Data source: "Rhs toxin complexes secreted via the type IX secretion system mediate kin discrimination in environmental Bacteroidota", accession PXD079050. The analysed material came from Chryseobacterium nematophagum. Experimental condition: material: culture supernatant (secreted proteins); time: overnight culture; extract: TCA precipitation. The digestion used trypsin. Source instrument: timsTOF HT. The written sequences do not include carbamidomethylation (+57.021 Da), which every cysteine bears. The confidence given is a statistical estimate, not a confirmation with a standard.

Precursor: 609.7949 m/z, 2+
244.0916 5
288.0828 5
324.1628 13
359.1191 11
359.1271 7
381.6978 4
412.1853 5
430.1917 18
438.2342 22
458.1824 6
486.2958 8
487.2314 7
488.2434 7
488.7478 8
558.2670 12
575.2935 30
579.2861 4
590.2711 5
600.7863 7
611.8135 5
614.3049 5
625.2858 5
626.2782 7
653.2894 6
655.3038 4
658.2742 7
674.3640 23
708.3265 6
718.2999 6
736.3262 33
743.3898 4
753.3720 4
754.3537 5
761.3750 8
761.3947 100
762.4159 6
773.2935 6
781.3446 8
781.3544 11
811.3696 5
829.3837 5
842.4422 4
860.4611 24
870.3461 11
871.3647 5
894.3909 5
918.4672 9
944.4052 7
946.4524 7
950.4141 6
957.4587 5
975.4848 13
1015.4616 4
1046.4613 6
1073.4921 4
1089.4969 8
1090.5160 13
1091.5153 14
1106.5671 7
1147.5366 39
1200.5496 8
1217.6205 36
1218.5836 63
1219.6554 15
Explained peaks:
438.2342	y4
575.2935	y5
674.3640	y6
761.3947	y7
860.4611	y8
975.4848	y9
488.2434	y9^2+
1090.5160	y10
1147.5366	y11
244.0916	b3
359.1191	b4
458.1824	b5
781.3446	b8
944.4052	b9
1015.4616	b10
558.2670	y5-NH3
743.3898	y7-H2O
842.4422	y8-H2O
1073.4921	y10-NH3
626.2782	b7-H2O
430.1917	a5
600.7863	precursor-H2O^2+
288.0828	internal GDN(deam)
487.2314	internal SVHY
1091.5153	y10 iso1
Possible identities:
1. AGDN(deam)VSVHYAGK	very high, 99%
Mods: deamidation on N4
Elemental formula: C52H79N15O19
Monoisotopic mass: 1217.5677 Da
Intensity explained: 51%
Backbone bonds with an ion: 10 of 11
Stretches of unproven order: G11-K12